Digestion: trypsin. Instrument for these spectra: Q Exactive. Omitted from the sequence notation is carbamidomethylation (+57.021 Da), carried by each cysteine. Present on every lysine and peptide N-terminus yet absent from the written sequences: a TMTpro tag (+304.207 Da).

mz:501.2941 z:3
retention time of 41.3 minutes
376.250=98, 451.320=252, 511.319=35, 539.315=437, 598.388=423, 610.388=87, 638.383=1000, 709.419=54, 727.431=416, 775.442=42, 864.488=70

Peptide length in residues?
Number of residues: 7.

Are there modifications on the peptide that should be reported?
Modifications to report: none.

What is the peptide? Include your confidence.
AYVHEFK 99%

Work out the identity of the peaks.
451.320 [y1], 598.388 [y2], 727.431 [y3], 864.488 [y4], 376.250 [b1], 539.315 [b2], 638.383 [b3], 775.442 [b4], 709.419 [y3-H2O], 511.319 [a2], 610.388 [a3]

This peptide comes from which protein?
Aminopeptidase B (RNPEP, Q9H4A4), residues 440 to 446.

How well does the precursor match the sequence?
Calculation gives m/z 501.2935, hence an error of +1.2 ppm.

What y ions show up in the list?
y1, y2, y3 and y4.